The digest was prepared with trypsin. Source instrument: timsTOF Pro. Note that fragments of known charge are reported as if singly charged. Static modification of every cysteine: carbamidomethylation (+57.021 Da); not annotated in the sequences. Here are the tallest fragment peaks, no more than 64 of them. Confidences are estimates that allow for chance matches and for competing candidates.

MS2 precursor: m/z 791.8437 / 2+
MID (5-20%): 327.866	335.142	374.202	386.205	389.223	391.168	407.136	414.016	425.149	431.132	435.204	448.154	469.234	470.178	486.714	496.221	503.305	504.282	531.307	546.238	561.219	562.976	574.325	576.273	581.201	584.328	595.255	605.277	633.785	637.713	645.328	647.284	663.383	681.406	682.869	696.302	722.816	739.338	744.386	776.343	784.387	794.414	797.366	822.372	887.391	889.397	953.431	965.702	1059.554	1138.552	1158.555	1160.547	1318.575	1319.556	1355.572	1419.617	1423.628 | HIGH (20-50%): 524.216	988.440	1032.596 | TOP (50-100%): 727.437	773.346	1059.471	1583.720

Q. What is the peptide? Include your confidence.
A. YTCVATNPAGEEDR (confidence 0.99)

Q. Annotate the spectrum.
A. y7 773.346, y10 1059.471, y9 988.440, b4 524.216, b6 696.302, b3 425.149, y13 1419.617, y8 887.391, y11 1158.555, y12 1318.575, a4 496.221, int. VATN 386.205, b5 595.255, b8-18 889.397, b3-18 407.136

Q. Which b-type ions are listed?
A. b3, b4, b5 and b6.

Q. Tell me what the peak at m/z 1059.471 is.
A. m/z 1059.471 represents y10, namely the last 10 residues (ATNPAGEEDR), charge 1+.